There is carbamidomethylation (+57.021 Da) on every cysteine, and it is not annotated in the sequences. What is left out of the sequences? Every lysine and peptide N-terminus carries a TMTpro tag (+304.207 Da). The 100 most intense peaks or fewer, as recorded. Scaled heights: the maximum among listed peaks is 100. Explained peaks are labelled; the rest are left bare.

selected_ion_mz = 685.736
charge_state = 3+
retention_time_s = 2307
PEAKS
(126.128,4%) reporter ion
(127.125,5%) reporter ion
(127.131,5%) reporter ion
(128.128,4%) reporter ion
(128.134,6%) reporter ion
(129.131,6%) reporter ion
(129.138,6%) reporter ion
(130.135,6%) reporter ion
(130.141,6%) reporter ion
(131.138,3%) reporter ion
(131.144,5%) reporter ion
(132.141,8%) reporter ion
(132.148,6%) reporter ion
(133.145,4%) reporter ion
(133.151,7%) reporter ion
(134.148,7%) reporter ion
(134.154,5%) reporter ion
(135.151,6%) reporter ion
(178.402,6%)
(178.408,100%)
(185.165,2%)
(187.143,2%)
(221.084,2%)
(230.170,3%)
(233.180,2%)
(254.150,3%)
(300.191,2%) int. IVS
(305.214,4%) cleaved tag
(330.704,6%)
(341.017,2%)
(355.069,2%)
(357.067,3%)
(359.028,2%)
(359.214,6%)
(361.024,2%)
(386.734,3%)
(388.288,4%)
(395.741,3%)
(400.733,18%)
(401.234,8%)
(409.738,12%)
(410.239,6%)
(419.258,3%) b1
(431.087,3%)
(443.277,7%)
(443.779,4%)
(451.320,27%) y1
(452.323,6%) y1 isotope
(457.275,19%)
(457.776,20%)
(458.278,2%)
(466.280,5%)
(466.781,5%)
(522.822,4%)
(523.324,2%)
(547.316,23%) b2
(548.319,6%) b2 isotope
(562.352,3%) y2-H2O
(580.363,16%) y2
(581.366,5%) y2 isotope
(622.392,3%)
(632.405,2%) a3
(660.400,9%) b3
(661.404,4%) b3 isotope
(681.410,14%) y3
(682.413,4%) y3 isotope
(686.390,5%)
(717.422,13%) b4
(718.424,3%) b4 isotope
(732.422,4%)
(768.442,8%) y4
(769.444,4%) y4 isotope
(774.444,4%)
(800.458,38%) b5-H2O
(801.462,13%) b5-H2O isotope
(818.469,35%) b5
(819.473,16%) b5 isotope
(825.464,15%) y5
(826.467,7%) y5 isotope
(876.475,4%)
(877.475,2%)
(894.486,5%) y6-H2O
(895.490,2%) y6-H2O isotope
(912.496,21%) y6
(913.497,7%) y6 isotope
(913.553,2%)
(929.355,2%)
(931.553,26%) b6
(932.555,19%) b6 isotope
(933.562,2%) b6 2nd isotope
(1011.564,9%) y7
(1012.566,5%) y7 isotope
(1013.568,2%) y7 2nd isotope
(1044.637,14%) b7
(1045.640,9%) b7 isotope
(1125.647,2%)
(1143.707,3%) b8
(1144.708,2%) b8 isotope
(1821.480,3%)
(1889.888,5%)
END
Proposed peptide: NQLGTIIVSGSTEK
Confidence in the match: firm
Modifications: only the fixed ones
Calculated monoisotopic mass: 2054.1869 Da
Share of listed intensity explained: 62%
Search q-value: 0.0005
Source protein: WD repeat-containing protein 48 (WDR48, Q8TAF3)
Protein positions: 177-190
Protein's organism: Homo sapiens
Neutral mass: 2054.186 Da

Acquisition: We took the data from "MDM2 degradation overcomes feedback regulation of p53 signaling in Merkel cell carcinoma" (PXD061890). Sample organism: Homo sapiens. Digestion of the proteins employed trypsin. Acquisition details: instrument Orbitrap Fusion Lumos, fragmentation HCD.